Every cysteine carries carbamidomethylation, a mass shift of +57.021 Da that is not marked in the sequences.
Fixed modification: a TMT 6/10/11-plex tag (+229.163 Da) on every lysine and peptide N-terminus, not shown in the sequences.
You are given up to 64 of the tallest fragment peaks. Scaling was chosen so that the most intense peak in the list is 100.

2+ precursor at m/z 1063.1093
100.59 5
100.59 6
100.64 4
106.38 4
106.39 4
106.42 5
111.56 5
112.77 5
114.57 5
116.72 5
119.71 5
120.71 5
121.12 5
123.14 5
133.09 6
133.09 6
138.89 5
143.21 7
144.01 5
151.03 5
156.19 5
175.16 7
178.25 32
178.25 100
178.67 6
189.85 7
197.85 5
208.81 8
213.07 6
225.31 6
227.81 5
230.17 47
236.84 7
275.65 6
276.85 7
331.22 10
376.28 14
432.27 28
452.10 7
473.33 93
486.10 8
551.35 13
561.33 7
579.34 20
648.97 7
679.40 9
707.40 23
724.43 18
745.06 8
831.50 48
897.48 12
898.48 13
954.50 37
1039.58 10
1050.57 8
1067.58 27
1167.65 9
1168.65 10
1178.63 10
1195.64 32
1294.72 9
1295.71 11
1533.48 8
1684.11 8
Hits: {"TTFQW(+3.99)GIQVPFNPK": "probable, 90%"}
Molecular formula: C95[13C]8H155N21[15N]2O25
Calculated monoisotopic mass: 2124.1774 Da
Bonds covered: 11 of 13
Protein match: Methionine--tRNA ligase (metG, B8FY31)
Residues: 206-219
Order not fixed by the main ion series: P10-N12
Explained peaks:
230.17  tag ion
331.22  b1
376.28  y1
432.27  b2
473.33  y2
551.35  a3
561.33  b3-H2O
579.34  b3
679.40  a4
707.40  b4
831.50  y5
897.48  b5
898.48  b5 13C
954.50  b6
1039.58  a7
1050.57  b7-NH3
1067.58  b7
1167.65  a8
1168.65  a8 13C
1195.64  b8
1294.72  b9
1295.71  b9 13C

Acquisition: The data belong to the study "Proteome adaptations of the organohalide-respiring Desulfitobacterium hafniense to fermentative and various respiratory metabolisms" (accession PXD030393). This sample is of Desulfitobacterium hafniense DCB-2 origin. Desulfitobacterium hafniense strain DCB-2 was grown in six conditions (pyruvate fermentation and five respiratory combinations of electron donors: pyruvate, lactate, H2; and acceptors: fumarate, the organohalide 3-chloro-4-hydroxyphenylacetate) to identify proteins linked to each energy metabolism. Triplicate cultures (18 samples) were split over two TMT10plex sets with a pooled bridge channel, each set fractionated into 12 OFF-Gel fractions. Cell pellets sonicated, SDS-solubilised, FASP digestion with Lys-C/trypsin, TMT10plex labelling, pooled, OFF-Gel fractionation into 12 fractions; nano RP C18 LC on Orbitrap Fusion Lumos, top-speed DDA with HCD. Recorded for this sample: strain: DCB-2; material: cells; extract: OFF-Gel peptide fraction; fraction: 12. Proteolytic enzyme: trypsin. MS2 spectra: HCD, acquired on Orbitrap Fusion Lumos.